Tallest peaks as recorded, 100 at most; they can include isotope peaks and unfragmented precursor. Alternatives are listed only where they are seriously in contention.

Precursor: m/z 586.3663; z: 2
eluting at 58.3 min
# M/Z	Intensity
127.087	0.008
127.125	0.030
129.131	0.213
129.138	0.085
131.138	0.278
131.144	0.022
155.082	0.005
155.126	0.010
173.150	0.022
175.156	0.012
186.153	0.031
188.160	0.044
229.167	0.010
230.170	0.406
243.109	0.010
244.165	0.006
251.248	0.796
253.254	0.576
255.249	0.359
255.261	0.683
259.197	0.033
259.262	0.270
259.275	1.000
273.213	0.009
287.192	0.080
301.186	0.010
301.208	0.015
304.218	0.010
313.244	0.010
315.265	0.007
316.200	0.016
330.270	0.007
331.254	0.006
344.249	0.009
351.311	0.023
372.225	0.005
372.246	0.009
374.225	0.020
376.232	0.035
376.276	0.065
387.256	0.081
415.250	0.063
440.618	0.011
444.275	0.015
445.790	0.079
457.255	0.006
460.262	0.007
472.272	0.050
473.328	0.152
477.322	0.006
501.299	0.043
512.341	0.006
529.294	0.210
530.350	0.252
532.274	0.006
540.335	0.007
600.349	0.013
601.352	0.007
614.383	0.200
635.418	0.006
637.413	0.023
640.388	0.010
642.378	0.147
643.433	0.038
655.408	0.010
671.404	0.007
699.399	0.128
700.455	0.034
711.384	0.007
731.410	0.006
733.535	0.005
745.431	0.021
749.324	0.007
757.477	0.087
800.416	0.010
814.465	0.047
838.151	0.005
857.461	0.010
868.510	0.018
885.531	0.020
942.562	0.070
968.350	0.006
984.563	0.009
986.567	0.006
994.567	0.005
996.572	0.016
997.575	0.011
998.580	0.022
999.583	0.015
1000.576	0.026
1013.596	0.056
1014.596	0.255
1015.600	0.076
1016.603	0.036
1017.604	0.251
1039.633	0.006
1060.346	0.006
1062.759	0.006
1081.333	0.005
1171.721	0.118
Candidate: [+229.1629]-GQGGIGPK[+229.1629], 99%
Molecular formula: C46[13C]8H92N12[15N]2O14
Calculated monoisotopic mass: 1170.7127 Da
Matched intensity: 36%
From protein: Transgelin (MGAL_10B074503, A0A8B6CWL2)
Residues: 140-147
Protein's organism: Mytilus galloprovincialis
Order not fixed by the main ion series: none
Assignments:
y1: 376.276
y2: 473.328
y3: 530.350
y4: 643.433
y5: 700.455
y6: 757.477
y7: 885.531
b1: 287.192
b2: 415.250
b3: 472.272
b4: 529.294
b5: 642.378
b6: 699.399
y3-H2O: 512.341
y7-NH3: 868.510
a1: 259.197
a2: 387.256
a3: 444.275
a4: 501.299
a5: 614.383
a6: 671.404
p: 1171.721
int. QGG: 243.109
intact tag: 230.170
reporter: 127.125
reporter: 129.131
reporter: 129.138
reporter: 131.138
reporter: 131.144

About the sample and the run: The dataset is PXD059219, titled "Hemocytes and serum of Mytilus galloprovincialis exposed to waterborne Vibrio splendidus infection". This sample is of Mytilus galloprovincialis origin. Sample details: run type: fraction series; material: hemocytes; tmt mix: 5 control and 5 Vibrio splendidus infected pools; fraction: high pH fraction 5. Digestion was done with trypsin. Instrument for these spectra: LTQ Orbitrap Elite.